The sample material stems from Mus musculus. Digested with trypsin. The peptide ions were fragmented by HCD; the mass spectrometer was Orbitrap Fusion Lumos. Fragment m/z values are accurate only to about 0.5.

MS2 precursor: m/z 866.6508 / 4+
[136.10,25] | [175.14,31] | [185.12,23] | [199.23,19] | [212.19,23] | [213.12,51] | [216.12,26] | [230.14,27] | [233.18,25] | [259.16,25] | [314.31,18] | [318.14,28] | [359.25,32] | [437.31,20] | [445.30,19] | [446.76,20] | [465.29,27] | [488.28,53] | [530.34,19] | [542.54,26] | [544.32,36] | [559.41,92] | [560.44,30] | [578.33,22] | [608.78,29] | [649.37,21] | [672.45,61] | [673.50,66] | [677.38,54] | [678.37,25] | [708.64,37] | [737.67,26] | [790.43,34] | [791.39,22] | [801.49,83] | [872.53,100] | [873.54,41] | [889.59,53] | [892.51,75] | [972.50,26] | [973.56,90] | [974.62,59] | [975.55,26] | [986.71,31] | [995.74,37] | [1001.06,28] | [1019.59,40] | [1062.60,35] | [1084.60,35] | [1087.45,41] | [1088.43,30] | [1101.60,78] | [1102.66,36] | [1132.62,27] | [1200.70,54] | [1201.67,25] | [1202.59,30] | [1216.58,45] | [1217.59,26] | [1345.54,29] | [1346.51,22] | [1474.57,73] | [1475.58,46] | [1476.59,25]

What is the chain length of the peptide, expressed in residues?
It has 31 residues.

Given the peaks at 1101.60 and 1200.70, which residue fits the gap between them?
The distance between the peaks is 99.10, which fits the residue mass of valine (V), 99.07.

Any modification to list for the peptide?
Negative.

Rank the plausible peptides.
SQGPRDTDDDEEEPDPYGFIVQTAEIAEIAR - 99%

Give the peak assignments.
136.10 Imm-Y | 175.14 y1 | 216.12 b2 | 359.25 y3 | 488.28 y4 | 544.32 b10++ | 559.41 y5 | 560.44 y5 M+1 | 608.78 b11++ | 672.45 y6 | 673.50 b12++ | 737.67 b13++ | 801.49 y7 | 872.53 y8 | 873.54 y8 M+1 | 889.59 y16++ | 892.51 b16++ | 972.50 b9 | 973.56 y9 | 974.62 y9 M+1 | 995.74 y18++ | 1084.60 y10-NH3 | 1087.45 b10 | 1088.43 b10 M+1 | 1101.60 y10 | 1102.66 y10 M+1 | 1132.62 b20++ | 1200.70 y11 | 1201.67 y11 M+1 | 1216.58 b11 | 1217.59 b11 M+1 | 1345.54 b12 | 1346.51 b12 M+1 | 1474.57 b13 | 1475.58 b13 M+1

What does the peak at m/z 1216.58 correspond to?
m/z 1216.58, ion b11, the first 11 residues (SQGPRDTDDDE), charge 1+.

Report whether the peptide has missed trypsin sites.
1 altogether: after R5.

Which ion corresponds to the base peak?
The ion observed at m/z 872.53 is y8. It represents the last 8 residues (AEIAEIAR), charge 1+.